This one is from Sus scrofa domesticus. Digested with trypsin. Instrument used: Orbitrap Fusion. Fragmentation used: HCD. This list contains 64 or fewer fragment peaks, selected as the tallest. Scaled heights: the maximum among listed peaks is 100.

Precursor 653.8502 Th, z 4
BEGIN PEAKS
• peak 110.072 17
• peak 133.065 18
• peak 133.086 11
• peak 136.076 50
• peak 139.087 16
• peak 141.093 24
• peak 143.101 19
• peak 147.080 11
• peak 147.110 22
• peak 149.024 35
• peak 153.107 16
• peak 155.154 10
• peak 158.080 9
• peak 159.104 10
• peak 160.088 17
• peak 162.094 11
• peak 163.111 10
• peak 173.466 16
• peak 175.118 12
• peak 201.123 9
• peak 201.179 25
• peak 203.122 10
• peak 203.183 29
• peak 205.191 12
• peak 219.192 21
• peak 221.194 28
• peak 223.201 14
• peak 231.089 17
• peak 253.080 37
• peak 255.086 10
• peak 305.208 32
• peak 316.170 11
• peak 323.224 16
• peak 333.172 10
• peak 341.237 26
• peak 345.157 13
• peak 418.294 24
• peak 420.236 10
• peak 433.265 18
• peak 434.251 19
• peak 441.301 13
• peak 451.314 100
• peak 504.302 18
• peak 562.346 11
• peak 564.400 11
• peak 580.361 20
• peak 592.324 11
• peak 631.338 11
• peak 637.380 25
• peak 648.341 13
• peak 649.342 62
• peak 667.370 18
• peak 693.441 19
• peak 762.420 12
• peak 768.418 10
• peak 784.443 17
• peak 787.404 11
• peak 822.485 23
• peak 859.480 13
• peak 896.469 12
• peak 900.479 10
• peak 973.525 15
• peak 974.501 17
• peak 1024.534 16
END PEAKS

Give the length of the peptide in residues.
It contains 18 residues.

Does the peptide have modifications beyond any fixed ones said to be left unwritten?
Yes, this peptide carries an iTRAQ 8-plex tag on the N-terminus, oxidation on M14 and an iTRAQ 8-plex tag on K18.

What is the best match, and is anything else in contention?
1. (itraq8)-EASGPINFTVFLTM(ox)FGEK(itraq8) | secure

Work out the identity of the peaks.
451.314 (y1), 580.361 (y2), 637.380 (y3), 784.443 (y4), 434.251 (b1), 592.324 (b3), 649.342 (b4), 859.480 (b6), 973.525 (b7), 562.346 (y2-H2O), 631.338 (b4-H2O)